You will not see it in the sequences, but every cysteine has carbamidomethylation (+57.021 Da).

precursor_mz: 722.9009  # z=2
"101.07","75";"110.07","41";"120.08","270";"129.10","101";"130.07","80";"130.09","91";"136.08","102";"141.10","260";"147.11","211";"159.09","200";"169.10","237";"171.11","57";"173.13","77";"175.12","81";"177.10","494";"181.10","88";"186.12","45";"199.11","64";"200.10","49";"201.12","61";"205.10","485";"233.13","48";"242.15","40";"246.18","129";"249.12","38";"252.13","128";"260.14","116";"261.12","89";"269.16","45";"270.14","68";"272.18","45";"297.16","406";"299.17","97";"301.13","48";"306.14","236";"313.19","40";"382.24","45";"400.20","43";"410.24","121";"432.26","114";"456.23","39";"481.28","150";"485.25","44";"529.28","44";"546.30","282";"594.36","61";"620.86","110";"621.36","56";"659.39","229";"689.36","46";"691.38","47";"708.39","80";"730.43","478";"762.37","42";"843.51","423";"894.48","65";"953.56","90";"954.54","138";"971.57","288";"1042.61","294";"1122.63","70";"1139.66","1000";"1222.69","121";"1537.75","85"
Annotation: imm(Q) 101.07 | imm(F) 120.08 | y1-H2O 129.10 | y1-NH3 130.09 | internal PA-CO 141.10 | y1 147.11 | imm(W) 159.09 | internal PA 169.10 | internal TP-CO 171.11 | a2 177.10 | internal TP-H2O 181.10 | internal TP 199.11 | internal AQ 200.10 | b2 205.10 | internal QL 242.15 | y2 246.18 | internal FT 249.12 | internal TPA-H2O 252.13 | internal TPA 270.14 | internal PAQ 297.16 | internal AIN 299.17 | internal NW 301.13 | b3 306.14 | internal AQL 313.19 | internal NWV 400.20 | internal PAQL 410.24 | y3 432.26 | b5-H2O 456.23 | internal PAQLA 481.28 | internal AINW 485.25 | y4-NH3 529.28 | y4 546.30 | internal PAQLAI 594.36 | y11 2+ 620.86 | y5 659.39 | y6 730.43 | y7 843.51 | y8-NH3 954.54 | y8 971.57 | y9 1042.61 | y10-NH3 1122.63 | y10 1139.66 | y11-H2O 1222.69
Candidate peptides:
#1 GFTPAQLAINWVK (99%)
Modifications: none
Calculated mass: 1443.7874 Da
Backbone bonds with an ion: 11 of 12
Observed mass: 1443.787 Da
Residues the ladder does not order: G1-F2

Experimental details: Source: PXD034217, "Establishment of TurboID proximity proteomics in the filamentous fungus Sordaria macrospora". Sample from Sordaria macrospora. Protein digestion was performed with trypsin. The experiment used Q Exactive HF as its mass spectrometer. The peak lists were processed by MaxQuant, which moves fragments of known charge to their 1+ m/z.